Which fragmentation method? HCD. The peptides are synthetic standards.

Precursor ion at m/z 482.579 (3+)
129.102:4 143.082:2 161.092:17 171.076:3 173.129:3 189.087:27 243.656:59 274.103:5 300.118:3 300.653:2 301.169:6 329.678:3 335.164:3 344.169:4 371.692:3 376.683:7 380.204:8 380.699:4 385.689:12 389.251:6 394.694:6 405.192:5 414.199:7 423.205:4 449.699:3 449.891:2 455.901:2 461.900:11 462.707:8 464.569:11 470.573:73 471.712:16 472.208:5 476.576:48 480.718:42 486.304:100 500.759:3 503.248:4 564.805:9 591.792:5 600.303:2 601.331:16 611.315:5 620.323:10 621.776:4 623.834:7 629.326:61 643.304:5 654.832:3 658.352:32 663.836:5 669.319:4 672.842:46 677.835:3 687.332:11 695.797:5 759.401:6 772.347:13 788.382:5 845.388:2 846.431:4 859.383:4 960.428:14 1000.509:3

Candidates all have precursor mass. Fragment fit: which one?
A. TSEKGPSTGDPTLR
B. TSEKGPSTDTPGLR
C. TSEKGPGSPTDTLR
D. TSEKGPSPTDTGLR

It's A: TSEKGPSTGDPTLR.

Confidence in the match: 99%
Labelled peaks: {"161.092": "a2", "171.076": "b2-H2O", "189.087": "b2", "243.656": "y4(2+)", "274.103": "int. TGD", "300.118": "b3-H2O", "300.653": "b6(2+)", "301.169": "y5(2+)", "329.678": "y6(2+)", "335.164": "b7-H2O(2+)", "344.169": "b7(2+)", "371.692": "y7-NH3(2+)", "380.204": "y7(2+)", "385.689": "b8-H2O(2+)", "389.251": "y3", "394.694": "b8(2+)", "414.199": "b9-H2O(2+)", "423.205": "b9(2+)", "471.712": "b10-H2O(2+)", "472.208": "b10-NH3(2+)", "476.576": "parent-H2O(3+)", "480.718": "b10(2+)", "486.304": "y4", "500.759": "y10(2+)", "503.248": "b5", "564.805": "y11(2+)", "600.303": "b6", "601.331": "y5", "620.323": "y12-H2O(2+)", "629.326": "y12(2+)", "658.352": "y6", "663.836": "y13-H2O(2+)", "669.319": "b7-H2O", "672.842": "y13(2+)", "687.332": "b7", "759.401": "y7", "788.382": "b8", "846.431": "y8", "960.428": "b10", "1000.509": "y10"}